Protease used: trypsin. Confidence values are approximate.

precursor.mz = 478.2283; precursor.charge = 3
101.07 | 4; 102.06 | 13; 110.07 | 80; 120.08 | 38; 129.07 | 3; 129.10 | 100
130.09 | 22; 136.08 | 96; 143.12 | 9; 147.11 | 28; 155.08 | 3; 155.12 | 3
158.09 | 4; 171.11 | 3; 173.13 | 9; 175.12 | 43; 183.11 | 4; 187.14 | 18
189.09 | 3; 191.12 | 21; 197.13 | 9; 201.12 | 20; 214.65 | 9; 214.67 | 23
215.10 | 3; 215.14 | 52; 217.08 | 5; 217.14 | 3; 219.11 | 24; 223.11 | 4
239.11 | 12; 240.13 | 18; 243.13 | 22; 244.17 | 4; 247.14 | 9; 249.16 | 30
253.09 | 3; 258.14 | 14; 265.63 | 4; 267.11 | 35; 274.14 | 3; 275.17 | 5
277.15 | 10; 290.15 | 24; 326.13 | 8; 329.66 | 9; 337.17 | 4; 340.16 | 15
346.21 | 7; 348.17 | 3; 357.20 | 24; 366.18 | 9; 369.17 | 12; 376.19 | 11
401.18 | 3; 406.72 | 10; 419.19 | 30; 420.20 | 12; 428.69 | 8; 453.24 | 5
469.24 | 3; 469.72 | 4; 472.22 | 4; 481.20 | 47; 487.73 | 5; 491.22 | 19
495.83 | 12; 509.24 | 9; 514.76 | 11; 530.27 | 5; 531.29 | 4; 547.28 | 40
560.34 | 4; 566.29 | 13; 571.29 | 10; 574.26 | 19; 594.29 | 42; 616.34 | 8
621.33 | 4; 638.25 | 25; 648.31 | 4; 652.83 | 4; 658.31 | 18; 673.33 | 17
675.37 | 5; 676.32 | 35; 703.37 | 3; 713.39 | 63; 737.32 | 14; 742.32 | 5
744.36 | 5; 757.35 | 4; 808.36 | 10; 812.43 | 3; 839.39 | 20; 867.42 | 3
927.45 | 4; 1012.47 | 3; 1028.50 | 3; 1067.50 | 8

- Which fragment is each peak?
  102.06 [imm(E)], 110.07 [imm(H)], 136.08 [imm(Y)], 158.09 [y(1)-NH3], 175.12 [y(1)], 239.11 [a(2)], 265.63 [y(4)-NH3++], 267.11 [b(2)], 274.14 [y(4)++], 290.15 [y(2)], 329.66 [y(5)-H2O++], 348.17 [b(3)-H2O], 366.18 [b(3)], 401.18 [y(3)-H2O], 419.19 [y(3)], 420.20 [y(6)++], 472.22 [p-H2O+++], 481.20 [b(4)], 547.28 [y(4)], 566.29 [a(5)], 594.29 [b(5)], 648.31 [y(10)++], 658.31 [y(5)-H2O], 676.32 [y(5)], 757.35 [b(6)], 839.39 [y(6)], 1067.50 [y(8)]

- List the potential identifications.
  HEVDLYEKEDR
Match probability: 99%
Other possibilities: none

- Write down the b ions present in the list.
  b2, b3, b4, b5 and b6.

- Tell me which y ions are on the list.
  y1, y2, y3, y4, y5, y6, y8 and y10.

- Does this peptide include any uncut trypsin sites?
  1 missed: after K8.